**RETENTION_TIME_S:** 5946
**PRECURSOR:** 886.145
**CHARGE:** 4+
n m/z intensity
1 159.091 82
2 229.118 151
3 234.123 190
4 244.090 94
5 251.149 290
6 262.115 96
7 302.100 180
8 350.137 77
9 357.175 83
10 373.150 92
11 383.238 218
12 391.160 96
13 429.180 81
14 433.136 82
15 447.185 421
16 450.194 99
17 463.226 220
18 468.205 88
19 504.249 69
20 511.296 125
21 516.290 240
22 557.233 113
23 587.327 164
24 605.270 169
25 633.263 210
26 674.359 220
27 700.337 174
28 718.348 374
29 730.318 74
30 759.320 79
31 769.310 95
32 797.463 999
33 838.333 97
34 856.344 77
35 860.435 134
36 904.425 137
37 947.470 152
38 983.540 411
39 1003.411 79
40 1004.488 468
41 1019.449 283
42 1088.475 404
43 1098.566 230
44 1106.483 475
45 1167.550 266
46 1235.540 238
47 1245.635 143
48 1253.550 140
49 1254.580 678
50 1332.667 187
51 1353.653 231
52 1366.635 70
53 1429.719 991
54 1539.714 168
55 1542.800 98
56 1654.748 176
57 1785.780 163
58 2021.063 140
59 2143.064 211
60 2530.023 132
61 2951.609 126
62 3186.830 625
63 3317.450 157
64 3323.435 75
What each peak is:
m/z 383.238: y3 +HVK
m/z 511.296: y4 +Q
m/z 674.359: y5 +Y
m/z 860.435: y6 +W
m/z 947.470: y7 +S
m/z 1004.488: y8 +G
m/z 1167.550: y9 +Y
m/z 1254.580: y10 +S
m/z 1353.653: y11 +V
m/z 1539.714: y13 +GE
m/z 1654.748: y14 +D
m/z 1785.780: y15 +M
m/z 1088.475: y18 2+ +ENF
m/z 251.149: b2 +LH
m/z 463.226: b4 +PD
m/z 718.348: b7 +PGT
m/z 904.425: b8 +W
m/z 1019.449: b9 +D
m/z 1106.483: b10 +S
m/z 1253.550: b11 +F
m/z 1366.635: b12 +L
m/z 700.337: b7-H2O
m/z 1235.540: b11-H2O
m/z 229.118: int EV
m/z 234.123: int NF-CO
m/z 244.090: int EN
m/z 262.115: int NF
m/z 357.175: int LEN
m/z 373.150: int ENF-H2O
m/z 391.160: int ENF
m/z 433.136: int MDGE
m/z 468.205: int PDPGT
m/z 557.233: int PGTWD
m/z 159.091: Imm-W
Candidates, best first:
1. LHPDPGTWDSFLENFMDGEVSYGSWYQHVK (near certain)
Cleavages seen: 20 of 29
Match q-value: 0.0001
Protein match: Sulfotransferase 1A1 (Sult1a1, P17988)
Residues: 144-173
Order taken from the database: L1-H2, P3-D4, P5-T7, E13-F15, G18-E19, H28-K30

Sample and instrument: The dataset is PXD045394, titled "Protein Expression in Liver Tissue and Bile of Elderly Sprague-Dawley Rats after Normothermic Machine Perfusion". Sample organism: Rattus norvegicus. Sample details: strain: Sprague-Dawley; material: liver tissue. Peptides were generated by digestion with trypsin. MS instrument: impact II.